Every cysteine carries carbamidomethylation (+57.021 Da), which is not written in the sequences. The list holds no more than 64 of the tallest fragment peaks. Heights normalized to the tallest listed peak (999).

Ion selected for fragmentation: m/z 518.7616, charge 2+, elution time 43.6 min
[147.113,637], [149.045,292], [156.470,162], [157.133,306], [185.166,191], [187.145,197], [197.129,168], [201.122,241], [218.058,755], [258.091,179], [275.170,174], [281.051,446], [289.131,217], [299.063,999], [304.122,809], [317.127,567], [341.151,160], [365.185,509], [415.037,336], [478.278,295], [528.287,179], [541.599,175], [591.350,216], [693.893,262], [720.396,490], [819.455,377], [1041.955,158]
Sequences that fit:
#1 CGVEIISMK: 99%
Elemental formula: C43H77N11O14S2 | Calculated mass: 1035.5093 Da | Bond coverage: 5 of 8 | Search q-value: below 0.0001 | From protein: Long-chain-fatty-acid--CoA ligase (ACSL1, A0AAA9TPD6) | Precursor neutral mass: 1035.509 Da | Residues the ladder does not order: C1-G2, S7-M8
Peak labels: 147.113: y1, 201.122: internal IS, 218.058: b2, 289.131: a3, 317.127: b3, 365.185: y3, 591.350: y5, 720.396: y6, 819.455: y7

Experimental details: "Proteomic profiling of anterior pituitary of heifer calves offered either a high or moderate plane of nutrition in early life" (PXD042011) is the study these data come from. The sample under study is from Bos taurus. Conditions of this sample: material: anterior pituitary; time: 21 weeks of age. The digest was prepared with trypsin. Measured on Q Exactive HF (HCD).